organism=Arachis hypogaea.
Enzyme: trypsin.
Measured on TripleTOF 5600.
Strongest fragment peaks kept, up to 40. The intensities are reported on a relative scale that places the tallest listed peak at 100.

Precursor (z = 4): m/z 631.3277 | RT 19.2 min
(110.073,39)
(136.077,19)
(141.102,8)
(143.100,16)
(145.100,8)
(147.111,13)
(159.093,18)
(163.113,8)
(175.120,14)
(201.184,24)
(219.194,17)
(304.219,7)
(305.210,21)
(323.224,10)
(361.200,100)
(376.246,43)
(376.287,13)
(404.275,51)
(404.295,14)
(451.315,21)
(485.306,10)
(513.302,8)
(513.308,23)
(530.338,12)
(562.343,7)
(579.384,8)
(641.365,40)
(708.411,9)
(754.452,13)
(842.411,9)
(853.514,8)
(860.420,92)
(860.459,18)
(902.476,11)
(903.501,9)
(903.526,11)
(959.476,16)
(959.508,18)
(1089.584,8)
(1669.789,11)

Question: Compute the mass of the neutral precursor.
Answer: With 1.00728 as the proton mass, (m/z − 1.00728) × 4 = 2521.282 Da.

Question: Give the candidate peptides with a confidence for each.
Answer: [iTRAQ8plex]-AHQLVMEGYTWGHEQK[iTRAQ8plex] (0.99)

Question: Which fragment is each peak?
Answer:
- 451.315: y1 +K[iTRAQ8plex]
- 579.384: y2 +Q
- 708.411: y3 +E
- 1669.789: y11
- 376.246: b1 +[iTRAQ8plex]-A
- 513.308: b2 +H
- 641.365: b3 +Q
- 754.452: b4 +L
- 853.514: b5 +V
- 562.343: y2-NH3
- 485.306: a2
- 110.073: immonium H
- 136.077: immonium Y
- 159.093: immonium W
- 305.210: whole tag

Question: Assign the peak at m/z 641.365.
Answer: You are looking at b3 at m/z 641.365, which corresponds to the first 3 residues (AHQ), charge 1+.